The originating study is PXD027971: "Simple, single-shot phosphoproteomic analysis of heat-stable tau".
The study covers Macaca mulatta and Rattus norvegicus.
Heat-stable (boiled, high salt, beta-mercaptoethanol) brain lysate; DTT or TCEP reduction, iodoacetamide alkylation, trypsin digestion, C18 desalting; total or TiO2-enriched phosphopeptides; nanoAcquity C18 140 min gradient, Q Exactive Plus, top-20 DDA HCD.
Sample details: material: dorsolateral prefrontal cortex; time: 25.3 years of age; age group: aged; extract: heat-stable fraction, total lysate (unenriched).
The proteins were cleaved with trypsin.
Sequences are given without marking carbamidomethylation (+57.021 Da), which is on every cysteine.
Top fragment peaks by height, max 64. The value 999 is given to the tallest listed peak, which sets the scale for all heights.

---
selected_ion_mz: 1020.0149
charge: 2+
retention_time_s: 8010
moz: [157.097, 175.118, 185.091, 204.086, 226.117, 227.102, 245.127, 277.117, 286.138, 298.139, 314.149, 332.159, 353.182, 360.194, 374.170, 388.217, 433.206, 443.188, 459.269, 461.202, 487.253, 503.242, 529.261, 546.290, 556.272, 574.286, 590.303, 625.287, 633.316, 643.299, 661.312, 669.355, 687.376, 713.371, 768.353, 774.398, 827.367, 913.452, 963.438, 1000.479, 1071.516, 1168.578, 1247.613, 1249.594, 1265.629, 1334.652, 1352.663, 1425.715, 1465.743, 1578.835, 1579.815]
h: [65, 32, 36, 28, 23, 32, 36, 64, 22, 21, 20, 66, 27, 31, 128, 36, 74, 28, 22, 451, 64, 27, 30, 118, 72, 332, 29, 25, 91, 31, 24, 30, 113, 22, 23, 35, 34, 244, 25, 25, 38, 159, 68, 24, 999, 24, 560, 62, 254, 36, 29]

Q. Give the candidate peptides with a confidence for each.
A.
1. SPFEIISPPASPPEMVGQR (0.99)

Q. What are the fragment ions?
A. 1265.629 -> y12 | 1352.663 -> y13 | 461.202 -> b4 | 574.286 -> b5 | 1465.743 -> y14 | 913.452 -> y8 | 1168.578 -> y11 | 374.170 -> int PFE | 546.290 -> a5 | 687.376 -> b6 | 633.316 -> y12++ | 433.206 -> a4 | 556.272 -> b5-H2O | 1247.613 -> y12-H2O | 332.159 -> b3 | 157.097 -> a2 | 277.117 -> int FE | 487.253 -> int PFEI | 1071.516 -> y10 | 185.091 -> b2 | 1578.835 -> y15 | 245.127 -> int PF | 774.398 -> b7 | 175.118 -> y1 | 227.102 -> int PE | 360.194 -> y3 | 669.355 -> b6-H2O | 590.303 -> y5 | 443.188 -> b4-H2O | 353.182 -> int SPPA | 1000.479 -> y9 | 1334.652 -> y13-H2O | 459.269 -> y4 | 314.149 -> b3-H2O

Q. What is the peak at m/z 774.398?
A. At m/z 774.398 the ion is b7, which denotes the first 7 residues (SPFEIIS), charge 1+.

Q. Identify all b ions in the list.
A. b2, b3, b4, b5, b6 and b7.

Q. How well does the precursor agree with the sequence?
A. theoretical_mz=1020.0170; error=-2.0 ppm.

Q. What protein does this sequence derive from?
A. Microtubule associated protein 1A (MAP1A, F6VXP6, Macaca mulatta), residues 1978 to 1996 (shared; other genes: 1).